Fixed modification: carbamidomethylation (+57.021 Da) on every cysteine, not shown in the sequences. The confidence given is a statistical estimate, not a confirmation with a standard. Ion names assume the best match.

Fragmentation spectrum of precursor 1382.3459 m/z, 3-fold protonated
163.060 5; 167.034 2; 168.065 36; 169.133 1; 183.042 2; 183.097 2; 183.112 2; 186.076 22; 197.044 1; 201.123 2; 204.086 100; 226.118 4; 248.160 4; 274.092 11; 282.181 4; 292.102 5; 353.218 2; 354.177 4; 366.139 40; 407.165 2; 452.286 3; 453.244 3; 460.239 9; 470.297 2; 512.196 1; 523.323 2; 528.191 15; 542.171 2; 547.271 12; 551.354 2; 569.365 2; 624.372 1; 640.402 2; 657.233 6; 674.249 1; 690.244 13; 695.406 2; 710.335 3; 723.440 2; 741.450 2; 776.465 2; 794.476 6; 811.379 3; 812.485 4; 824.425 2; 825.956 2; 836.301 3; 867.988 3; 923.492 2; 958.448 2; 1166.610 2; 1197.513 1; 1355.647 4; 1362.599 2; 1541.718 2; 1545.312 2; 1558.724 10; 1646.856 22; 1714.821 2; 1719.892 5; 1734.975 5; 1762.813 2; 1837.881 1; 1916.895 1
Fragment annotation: 248.160 [y2] | 460.239 [y4] | 547.271 [y5] | 710.335 [y6] | 811.379 [y7] | 958.448 [y8] | 1355.647 [y12] | 201.123 [b2] | 470.297 [b5] | 569.365 [b6] | 640.402 [b7] | 741.450 [b8] | 812.485 [b9] | 1734.975 [b18] | 183.112 [b2-H2O] | 282.181 [b3-H2O] | 452.286 [b5-H2O] | 551.354 [b6-H2O] | 723.440 [b8-H2O] | 794.476 [b9-H2O] | 168.065 [HexNAc-2H2O oxonium] | 186.076 [HexNAc-H2O oxonium] | 204.086 [HexNAc oxonium] | 366.139 [HexHexNAc oxonium] | 528.191 [Hex2HexNAc oxonium] | 1545.312 [Y0^2+] | 1646.856 [Y1^2+] | 226.118 [PQ internal] | 353.218 [GVPV internal] | 354.177 [PQQ internal] | 453.244 [PQQV internal]
Candidate sequences:
  VTVLGVATAPQQVLSNGVPVSNFTYSPDTK, glycosylated (about 1054 Da of glycan, composition uncertain), taking the precursor as the M+1 isotope peak	high, 90%

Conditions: The digest was prepared with trypsin. Fragmentation = HCD.